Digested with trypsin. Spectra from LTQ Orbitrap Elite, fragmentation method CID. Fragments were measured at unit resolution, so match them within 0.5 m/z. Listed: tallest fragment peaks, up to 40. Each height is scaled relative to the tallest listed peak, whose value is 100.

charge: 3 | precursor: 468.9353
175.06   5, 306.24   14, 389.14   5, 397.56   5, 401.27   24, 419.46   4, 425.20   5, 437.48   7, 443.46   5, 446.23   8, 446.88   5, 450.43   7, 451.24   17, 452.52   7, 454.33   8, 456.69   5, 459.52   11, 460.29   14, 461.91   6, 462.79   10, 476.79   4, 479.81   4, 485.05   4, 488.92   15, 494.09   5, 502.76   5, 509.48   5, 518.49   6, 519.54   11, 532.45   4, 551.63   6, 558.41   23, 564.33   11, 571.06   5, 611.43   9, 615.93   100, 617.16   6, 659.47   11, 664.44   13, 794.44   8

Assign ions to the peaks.
401.27 y3+ | 611.43 y5+ | 306.24 y5++ | 476.79 y8++ | 558.41 y9++ | 659.47 y11++ | 794.44 b7+ | 446.23 b8++ | 502.76 b9++ | 564.33 b5-NH3+ | 615.93 y10++ or b11++

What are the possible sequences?
SSDYKVNPLLLR - secure

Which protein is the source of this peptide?
ATP binding protein (MHP7448_0592, Q4A7D4, Mesomycoplasma hyopneumoniae), residues 103 to 114.

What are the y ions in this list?
y3, y5, y8, y9 and y11.

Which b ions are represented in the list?
b7, b8 and b9.